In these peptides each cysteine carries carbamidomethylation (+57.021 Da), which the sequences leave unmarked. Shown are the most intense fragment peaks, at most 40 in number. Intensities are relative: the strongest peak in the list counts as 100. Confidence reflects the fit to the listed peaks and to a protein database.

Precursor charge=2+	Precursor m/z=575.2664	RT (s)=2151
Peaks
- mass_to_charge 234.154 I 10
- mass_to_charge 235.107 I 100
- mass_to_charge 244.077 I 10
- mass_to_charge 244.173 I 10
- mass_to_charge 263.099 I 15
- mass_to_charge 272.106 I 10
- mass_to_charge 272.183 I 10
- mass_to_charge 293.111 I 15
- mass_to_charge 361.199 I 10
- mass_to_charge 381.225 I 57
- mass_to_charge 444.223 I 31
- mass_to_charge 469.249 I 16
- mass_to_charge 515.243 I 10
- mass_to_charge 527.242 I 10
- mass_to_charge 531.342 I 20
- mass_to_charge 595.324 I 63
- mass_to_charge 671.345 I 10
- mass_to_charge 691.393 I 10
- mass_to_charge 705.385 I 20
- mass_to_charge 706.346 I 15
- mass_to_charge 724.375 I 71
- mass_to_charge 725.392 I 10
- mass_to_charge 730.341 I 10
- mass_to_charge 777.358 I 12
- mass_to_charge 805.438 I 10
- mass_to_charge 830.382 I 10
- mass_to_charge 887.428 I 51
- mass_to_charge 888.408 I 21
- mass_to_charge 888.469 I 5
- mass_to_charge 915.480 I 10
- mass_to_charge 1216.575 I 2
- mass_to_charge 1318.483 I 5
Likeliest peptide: DFYEVDPHK
Chance of being right: 98%
Modifications: none
Elemental formula: C53H72N12O17
Cleavages seen: 4 of 8
Neutral mass: 1148.518 Da
Stretches of unproven order: D1-F2, V5-D6, P7-K9
Fragment assignments:
| m/z | ion |
|---|---|
| 235.107 | a2 |
| 263.099 | b2 |
| 381.225 | y3 |
| 444.223 | y7^2+ |
| 595.324 | y5 |
| 706.346 | y6-H2O |
| 724.375 | y6 |
| 887.428 | y7 |

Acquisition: Species: Oncorhynchus mykiss. Experimental condition: material: posterior intestinal mucosa; treatment: mock exposure (sterile tryptic soya broth); time: 3 days post exposure; extract: FASP tryptic digest. Proteins were subjected to digestion with trypsin. Instrument of acquisition: TripleTOF 5600.